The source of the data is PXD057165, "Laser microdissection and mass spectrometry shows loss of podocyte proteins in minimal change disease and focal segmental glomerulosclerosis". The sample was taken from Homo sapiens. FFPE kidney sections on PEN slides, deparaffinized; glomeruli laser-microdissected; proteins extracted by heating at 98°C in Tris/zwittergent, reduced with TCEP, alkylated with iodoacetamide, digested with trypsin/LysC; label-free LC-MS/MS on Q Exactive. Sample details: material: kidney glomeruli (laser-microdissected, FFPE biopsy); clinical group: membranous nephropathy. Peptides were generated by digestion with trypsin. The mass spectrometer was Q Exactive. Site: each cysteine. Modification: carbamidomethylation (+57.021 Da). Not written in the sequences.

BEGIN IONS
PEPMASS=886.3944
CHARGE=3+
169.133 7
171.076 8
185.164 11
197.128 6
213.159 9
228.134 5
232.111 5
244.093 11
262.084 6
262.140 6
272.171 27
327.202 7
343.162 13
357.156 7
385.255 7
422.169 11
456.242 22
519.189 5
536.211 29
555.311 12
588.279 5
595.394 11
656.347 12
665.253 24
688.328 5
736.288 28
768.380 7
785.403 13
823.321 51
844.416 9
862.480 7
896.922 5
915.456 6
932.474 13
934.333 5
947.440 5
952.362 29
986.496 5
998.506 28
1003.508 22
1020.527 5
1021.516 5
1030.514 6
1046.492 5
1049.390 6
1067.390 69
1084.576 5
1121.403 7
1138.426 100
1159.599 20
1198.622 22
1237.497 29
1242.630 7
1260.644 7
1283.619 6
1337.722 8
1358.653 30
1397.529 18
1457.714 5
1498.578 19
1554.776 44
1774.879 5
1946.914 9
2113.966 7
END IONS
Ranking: no peptide assigned